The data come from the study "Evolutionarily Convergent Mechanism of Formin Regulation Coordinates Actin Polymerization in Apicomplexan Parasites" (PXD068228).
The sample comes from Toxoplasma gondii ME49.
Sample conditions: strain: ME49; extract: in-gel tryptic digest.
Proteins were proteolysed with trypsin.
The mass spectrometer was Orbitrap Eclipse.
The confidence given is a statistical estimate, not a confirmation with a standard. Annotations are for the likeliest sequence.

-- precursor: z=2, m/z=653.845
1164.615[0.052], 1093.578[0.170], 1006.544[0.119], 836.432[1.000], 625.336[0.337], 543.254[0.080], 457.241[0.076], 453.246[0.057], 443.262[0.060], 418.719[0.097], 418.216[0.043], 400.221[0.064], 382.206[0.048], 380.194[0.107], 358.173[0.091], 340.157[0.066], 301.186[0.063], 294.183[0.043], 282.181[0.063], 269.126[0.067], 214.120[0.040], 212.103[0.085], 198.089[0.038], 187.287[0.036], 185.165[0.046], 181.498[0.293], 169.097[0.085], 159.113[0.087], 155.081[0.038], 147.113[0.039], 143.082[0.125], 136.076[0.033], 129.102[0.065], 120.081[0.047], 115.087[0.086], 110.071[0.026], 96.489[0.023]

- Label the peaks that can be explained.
  147.113 -> y1 +K, 294.183 -> y2 +F, 457.241 -> y3 +Y, 625.336 -> y5 +PA, 836.432 -> y7 +PN, 418.719 -> y7^2+, 1006.544 -> y9 +GI, 1093.578 -> y10 +S, 1164.615 -> y11 +A, 143.082 -> b2 +AA, 214.120 -> b3 +A, 358.173 -> b5 +SG, 129.102 -> y1-18, 340.157 -> b5-18, 453.246 -> b6-18, 115.087 -> a2, 169.097 -> int(PA), 212.103 -> int(PN), 380.194 -> int(PNPA), 543.254 -> int(PNPAY), 120.081 -> imm. F, 136.076 -> imm. Y

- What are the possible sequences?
  - AAASGIPNPAYFK, 0.99

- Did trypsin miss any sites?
  None were missed.

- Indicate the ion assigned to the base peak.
  The signal at m/z 836.432 is annotated y7: the last 7 residues (PNPAYFK), charge 1+.